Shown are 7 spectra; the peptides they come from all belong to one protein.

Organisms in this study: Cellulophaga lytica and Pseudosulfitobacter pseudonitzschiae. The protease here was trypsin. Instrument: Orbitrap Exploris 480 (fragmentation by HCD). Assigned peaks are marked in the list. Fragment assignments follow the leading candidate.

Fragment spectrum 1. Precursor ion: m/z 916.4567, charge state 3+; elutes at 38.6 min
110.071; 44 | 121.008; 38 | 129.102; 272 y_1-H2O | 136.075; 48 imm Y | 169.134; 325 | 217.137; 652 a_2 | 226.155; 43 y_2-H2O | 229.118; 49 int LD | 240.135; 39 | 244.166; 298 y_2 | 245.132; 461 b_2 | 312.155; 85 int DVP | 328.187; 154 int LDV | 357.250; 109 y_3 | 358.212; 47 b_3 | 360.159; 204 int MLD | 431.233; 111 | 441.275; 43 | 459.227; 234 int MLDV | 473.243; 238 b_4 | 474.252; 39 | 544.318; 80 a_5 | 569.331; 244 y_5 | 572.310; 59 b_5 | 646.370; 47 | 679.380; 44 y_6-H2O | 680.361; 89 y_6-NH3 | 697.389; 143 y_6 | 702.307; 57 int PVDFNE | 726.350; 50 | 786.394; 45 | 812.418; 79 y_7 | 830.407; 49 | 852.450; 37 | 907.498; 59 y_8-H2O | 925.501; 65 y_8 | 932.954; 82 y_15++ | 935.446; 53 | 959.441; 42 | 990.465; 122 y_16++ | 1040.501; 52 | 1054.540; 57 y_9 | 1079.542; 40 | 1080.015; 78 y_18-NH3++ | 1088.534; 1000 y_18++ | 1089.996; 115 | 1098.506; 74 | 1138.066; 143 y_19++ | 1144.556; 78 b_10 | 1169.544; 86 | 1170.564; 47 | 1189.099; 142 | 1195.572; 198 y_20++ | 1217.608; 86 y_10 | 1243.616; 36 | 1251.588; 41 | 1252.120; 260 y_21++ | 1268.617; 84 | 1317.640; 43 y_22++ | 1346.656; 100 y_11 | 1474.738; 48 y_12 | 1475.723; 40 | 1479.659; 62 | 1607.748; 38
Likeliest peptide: IMLDVPVDFNEKEYELDQPDLPK
Confidence: 0.99

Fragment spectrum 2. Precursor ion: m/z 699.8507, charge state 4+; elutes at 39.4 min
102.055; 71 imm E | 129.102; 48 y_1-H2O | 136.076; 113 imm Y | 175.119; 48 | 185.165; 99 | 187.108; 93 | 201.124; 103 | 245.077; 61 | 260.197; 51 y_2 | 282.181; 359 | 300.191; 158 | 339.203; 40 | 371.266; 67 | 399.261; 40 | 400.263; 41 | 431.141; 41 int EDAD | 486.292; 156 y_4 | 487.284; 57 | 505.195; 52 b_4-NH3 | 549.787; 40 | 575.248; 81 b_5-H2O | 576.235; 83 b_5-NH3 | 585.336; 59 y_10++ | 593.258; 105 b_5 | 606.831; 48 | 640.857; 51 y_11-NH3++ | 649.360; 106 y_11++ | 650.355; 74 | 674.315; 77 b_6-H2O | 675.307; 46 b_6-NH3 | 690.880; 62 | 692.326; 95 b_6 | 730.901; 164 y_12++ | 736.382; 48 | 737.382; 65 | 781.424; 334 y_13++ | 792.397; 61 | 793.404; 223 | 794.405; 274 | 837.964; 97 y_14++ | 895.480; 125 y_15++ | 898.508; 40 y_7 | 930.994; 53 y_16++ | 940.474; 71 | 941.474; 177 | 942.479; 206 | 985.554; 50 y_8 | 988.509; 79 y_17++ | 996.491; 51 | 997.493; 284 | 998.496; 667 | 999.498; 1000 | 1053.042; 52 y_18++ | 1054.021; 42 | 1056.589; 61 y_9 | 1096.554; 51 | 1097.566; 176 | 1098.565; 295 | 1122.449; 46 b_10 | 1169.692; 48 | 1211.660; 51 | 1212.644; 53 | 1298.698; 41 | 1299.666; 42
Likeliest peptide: QTEYAVEDADITYQLASHFKPELK
Confidence: 0.99

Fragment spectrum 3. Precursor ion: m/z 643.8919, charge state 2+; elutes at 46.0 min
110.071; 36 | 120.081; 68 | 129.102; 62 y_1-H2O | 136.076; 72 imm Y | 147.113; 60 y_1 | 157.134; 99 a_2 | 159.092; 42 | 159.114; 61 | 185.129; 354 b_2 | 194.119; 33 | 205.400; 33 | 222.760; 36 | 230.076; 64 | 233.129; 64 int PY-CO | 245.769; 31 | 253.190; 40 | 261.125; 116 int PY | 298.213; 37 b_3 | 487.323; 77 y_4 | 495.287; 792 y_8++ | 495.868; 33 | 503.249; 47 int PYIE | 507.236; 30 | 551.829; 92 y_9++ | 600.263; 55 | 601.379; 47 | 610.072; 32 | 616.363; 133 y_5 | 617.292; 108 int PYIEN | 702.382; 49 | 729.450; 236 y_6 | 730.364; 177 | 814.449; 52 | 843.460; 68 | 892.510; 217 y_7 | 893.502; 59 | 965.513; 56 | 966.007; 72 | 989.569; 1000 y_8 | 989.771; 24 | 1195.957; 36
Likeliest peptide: LAIPYIENILK
Confidence: 0.99

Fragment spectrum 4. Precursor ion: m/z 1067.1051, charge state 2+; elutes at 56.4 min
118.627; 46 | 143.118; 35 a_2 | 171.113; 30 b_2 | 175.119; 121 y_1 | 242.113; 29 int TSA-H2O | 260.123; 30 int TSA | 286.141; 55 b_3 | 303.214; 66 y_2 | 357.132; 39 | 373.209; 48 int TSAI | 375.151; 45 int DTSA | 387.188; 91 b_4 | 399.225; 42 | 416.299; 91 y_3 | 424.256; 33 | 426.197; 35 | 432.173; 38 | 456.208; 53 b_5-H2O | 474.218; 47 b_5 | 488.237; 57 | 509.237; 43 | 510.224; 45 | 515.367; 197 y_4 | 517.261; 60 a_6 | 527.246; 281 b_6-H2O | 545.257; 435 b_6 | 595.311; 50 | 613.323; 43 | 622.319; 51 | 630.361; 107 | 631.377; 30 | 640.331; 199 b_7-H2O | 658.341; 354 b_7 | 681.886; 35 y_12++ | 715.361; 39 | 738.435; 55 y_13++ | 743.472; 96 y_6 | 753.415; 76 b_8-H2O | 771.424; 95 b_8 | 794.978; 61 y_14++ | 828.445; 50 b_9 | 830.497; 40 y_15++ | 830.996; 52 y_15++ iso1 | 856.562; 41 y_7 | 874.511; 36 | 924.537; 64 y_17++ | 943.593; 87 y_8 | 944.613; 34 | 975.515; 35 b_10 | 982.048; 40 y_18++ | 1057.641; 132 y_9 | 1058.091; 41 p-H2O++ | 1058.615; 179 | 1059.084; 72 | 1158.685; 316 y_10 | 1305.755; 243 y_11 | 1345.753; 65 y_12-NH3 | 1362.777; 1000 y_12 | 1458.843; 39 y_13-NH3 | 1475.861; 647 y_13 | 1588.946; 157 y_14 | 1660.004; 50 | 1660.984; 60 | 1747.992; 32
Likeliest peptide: GLDTSAILGFTNSLLDVIKR
Confidence: 0.99

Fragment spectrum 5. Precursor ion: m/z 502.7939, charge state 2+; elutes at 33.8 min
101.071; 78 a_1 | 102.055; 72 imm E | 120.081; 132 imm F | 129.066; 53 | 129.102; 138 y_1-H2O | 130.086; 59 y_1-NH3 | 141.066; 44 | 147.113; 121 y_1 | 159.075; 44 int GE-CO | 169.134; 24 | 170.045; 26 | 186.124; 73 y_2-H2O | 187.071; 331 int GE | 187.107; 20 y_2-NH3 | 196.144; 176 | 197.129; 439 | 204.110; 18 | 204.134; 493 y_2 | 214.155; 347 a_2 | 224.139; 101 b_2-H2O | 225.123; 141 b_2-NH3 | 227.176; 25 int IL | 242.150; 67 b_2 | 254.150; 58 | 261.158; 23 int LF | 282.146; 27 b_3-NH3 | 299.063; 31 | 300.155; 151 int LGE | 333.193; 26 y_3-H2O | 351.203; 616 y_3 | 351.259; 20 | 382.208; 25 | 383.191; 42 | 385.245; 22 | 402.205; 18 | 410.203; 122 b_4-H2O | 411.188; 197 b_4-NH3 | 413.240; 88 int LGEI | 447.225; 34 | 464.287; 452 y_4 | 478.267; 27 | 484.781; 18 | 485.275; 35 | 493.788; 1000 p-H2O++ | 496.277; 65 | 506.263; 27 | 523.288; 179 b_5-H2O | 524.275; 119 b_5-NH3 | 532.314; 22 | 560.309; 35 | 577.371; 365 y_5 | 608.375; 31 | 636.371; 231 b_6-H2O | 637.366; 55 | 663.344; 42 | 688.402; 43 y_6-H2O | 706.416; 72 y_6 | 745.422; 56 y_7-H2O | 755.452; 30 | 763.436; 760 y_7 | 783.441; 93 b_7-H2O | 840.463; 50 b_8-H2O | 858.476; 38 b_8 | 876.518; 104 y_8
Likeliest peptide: QLGEILFGK
Confidence: 0.99

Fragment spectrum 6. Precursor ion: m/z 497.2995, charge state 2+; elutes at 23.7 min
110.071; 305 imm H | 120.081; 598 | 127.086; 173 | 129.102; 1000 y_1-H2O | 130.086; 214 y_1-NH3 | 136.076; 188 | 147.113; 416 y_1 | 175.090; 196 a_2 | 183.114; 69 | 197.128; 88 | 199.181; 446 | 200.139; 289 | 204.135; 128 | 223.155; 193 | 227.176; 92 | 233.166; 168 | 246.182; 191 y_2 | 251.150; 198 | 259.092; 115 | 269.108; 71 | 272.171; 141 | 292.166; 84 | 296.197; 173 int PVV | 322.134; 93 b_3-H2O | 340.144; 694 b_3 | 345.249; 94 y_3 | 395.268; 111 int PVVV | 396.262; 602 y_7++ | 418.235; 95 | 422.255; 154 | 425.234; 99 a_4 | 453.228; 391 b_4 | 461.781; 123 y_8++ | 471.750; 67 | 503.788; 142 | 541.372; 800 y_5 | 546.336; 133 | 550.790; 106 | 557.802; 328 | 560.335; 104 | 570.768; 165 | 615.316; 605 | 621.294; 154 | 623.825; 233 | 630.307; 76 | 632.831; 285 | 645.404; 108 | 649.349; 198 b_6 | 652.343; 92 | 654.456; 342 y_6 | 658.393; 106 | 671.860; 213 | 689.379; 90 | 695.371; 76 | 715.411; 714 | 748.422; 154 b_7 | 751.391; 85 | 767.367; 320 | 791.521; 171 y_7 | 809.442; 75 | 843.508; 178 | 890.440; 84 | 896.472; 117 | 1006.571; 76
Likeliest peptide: AMHIPVVVK
Confidence: 0.99
Further peaks fit a co-eluting peptide: LIEEYKGSSLVPR/3 at m/z 497.61, with b_2 227.176, y_2 272.171, y_6 658.393, y_7 715.411, y_8 843.508, y_9 1006.571

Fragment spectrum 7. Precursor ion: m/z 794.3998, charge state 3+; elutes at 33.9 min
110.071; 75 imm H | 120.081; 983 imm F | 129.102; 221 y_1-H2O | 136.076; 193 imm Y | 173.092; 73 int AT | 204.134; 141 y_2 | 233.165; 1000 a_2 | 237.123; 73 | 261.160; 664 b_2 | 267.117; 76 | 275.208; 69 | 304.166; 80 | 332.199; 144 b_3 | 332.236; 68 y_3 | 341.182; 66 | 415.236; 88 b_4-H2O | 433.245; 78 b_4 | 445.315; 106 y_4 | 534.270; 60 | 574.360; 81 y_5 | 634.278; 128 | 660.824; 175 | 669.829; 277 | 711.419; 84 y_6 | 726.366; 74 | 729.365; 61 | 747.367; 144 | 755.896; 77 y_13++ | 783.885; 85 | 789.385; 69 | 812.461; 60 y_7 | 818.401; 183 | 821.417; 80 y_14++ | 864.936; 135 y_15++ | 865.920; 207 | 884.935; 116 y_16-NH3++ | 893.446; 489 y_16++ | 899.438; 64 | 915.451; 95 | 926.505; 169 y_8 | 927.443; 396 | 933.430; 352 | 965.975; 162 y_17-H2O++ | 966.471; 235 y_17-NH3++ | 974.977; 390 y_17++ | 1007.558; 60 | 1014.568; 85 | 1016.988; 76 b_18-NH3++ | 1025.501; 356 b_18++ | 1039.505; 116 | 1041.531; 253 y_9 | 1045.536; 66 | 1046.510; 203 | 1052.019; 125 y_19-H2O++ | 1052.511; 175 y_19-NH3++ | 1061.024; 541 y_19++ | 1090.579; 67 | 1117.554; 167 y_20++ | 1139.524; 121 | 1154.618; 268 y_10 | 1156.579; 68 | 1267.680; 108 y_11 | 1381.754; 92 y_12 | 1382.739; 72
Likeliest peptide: FLATYGSMENLLDNTHELKGK
Confidence: 0.99
Further peaks fit a co-eluting peptide: YMTDRFLPDKAIDALDEAGSR/3 at m/z 795.39, with y_6 634.278, y_7 747.367, y_8 818.401, b_7 927.443, y_9 933.430, y_10 1046.510, b_9 1139.524

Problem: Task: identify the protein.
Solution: DNA polymerase I (polA, F0RC33, Cellulophaga lytica).

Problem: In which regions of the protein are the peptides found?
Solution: GLDTSAILGFTNSLLDVIKR (33-52), LAIPYIENILK (90-100), AMHIPVVVK (101-109), FLATYGSMENLLDNTHELKGK (208-228), IMLDVPVDFNEKEYELDQPDLPK (249-271), QTEYAVEDADITYQLASHFKPELK (511-534), QLGEILFGK (601-609).

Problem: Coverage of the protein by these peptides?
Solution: 12% of the sequence (117 out of 946 residues).